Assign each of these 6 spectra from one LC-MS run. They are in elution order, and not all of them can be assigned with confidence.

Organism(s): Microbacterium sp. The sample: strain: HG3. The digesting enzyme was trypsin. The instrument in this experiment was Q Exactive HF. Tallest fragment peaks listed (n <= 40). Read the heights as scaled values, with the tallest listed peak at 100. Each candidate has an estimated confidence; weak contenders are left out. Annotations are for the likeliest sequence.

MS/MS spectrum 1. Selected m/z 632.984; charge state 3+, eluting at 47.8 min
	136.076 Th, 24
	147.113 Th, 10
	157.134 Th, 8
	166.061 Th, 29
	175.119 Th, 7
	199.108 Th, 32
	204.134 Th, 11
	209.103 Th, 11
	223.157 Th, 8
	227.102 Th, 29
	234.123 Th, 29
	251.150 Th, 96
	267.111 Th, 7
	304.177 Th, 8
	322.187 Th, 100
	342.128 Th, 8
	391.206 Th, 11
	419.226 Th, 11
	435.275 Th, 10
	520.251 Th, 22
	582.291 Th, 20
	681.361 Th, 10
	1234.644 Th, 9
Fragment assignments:
* 147.113 = y(1)
* 204.134 = y(2)
* 419.226 = y(5)
* 582.291 = y(6)
* 681.361 = y(7)
* 1234.644 = y(12)
* 227.102 = b(2)
* 199.108 = a(2)
* 342.128 = PED internal
* 136.076 = Y immonium
Call: PEVAEHPEDLVVYGGTGK - probable
Theoretical neutral mass: 1895.9265 Da | Protein: Urocanate hydratase (hutU, A0AAJ6ANV2) | Location: 40-57 | Observed mass: 1895.930 Da

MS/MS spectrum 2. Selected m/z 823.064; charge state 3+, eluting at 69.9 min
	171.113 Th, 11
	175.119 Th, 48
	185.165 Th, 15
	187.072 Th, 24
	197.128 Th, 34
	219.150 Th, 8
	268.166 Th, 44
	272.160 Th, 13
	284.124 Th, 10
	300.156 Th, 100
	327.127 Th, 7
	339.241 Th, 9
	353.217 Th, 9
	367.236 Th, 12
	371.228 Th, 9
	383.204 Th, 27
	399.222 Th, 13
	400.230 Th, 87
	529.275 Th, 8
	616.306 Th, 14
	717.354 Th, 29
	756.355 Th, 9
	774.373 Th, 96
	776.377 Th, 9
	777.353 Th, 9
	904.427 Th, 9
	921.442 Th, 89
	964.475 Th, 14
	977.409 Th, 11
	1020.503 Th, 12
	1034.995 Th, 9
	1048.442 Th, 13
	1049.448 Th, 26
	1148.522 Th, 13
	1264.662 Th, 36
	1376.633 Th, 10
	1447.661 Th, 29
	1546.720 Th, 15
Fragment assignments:
* 175.119 = y(1)
* 400.230 = y(3)
* 529.275 = y(4)
* 616.306 = y(5)
* 717.354 = y(6)
* 774.373 = y(7)
* 921.442 = y(8)
* 1020.503 = y(9)
* 187.072 = b(2)
* 300.156 = b(3)
* 399.222 = b(4)
* 383.204 = y(3)-NH3
* 756.355 = y(7)-H2O
* 904.427 = y(8)-NH3
* 272.160 = a(3)
* 371.228 = a(4)
* 171.113 = AV internal
* 284.124 = PDA internal
Call: ADIVFC(cam)TRPDAEAVFGTSEPQR picked at isotope +1 - confident
Theoretical neutral mass: 2465.1645 Da | Observed mass: 2466.170 Da (M+1 peak)

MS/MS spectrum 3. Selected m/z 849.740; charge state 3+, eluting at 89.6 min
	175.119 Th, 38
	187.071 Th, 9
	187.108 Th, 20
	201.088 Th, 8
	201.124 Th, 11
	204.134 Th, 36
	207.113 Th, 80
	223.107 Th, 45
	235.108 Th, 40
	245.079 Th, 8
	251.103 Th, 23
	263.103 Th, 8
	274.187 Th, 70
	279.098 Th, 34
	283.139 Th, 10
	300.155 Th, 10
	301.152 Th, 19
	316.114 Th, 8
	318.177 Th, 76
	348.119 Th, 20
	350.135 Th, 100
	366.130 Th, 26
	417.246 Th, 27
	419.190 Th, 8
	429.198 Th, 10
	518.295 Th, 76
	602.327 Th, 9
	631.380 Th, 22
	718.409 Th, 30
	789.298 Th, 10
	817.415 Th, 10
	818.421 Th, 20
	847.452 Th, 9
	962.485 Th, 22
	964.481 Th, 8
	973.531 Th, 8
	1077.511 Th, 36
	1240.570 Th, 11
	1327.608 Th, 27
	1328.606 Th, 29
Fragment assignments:
* 204.134 = y(2)
* 318.177 = y(3)
* 417.246 = y(4)
* 518.295 = y(5)
* 631.380 = y(6)
* 718.409 = y(7)
* 847.452 = y(8)
* 962.485 = y(9)
* 1077.511 = y(10)
* 1240.570 = y(11)
* 1327.608 = y(12)
* 279.098 = b(2)
* 366.130 = b(3)
* 187.108 = y(2)-NH3
* 301.152 = y(3)-NH3
* 348.119 = b(3)-H2O
* 251.103 = a(2)
* 187.071 = DA internal
* 201.088 = AE internal
* 201.124 = IS internal
* 245.079 = DE internal
* 300.155 = LDA internal
* 316.114 = DAE internal
* 429.198 = LDAE internal
* 1328.606 = y(12) 13C
Call: YDSVGGVLDAEISYDDESITVNGK picked at isotope +1 - probable
Theoretical neutral mass: 2545.1708 Da | Observed mass: 2546.198 Da (M+1 peak)

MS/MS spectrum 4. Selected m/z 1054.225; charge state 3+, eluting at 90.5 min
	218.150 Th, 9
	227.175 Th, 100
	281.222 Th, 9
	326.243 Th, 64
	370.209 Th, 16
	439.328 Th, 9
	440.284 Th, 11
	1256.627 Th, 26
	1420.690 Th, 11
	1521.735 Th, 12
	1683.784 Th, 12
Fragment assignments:
* 218.150 = y(2)
* 1256.627 = y(11)
* 227.175 = b(2)
* 326.243 = b(3)
* 439.328 = b(4)
* 370.209 = PGSK internal
* 440.284 = IVIN internal
Call: IIVINPGSKPNETIYTYSEQEMHALLAK picked at isotope +1 - possible
Observed mass: 3159.653 Da (M+1 peak)

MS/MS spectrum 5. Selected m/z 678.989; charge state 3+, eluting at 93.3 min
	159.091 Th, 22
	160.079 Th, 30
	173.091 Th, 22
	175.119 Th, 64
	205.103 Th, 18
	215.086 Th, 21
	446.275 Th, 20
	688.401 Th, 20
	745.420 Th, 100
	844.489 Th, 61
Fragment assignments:
* 175.119 = y(1)
* 446.275 = y(4)
* 688.401 = y(6)
* 745.420 = y(7)
* 844.489 = y(8)
* 159.091 = W immonium
Call: AC(cam)EWQAAANGMVGLESALR picked at isotope +1 - possible; or AC(cam)EWQAAAN(deam)GMVGLESALR - possible
Deamidation and a 13C precursor both add about 1 Da.
Observed mass: 2033.945 Da (M+1 peak)

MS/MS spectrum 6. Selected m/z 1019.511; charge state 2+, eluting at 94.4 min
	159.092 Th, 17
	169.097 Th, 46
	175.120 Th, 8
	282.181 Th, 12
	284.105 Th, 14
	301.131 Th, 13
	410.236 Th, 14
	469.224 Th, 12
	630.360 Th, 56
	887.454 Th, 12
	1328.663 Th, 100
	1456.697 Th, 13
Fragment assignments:
* 175.120 = y(1)
* 630.360 = y(6)
* 887.454 = y(9)
* 1328.663 = y(13)
* 301.131 = b(2)
* 469.224 = b(4)
* 284.105 = b(2)-NH3
* 169.097 = PA internal
* 282.181 = PAI internal
* 159.092 = W immonium
Call: WNPAIQPASWAAN(deam)GLLGDR - probable
Theoretical neutral mass: 2037.0068 Da | Observed mass: 2037.007 Da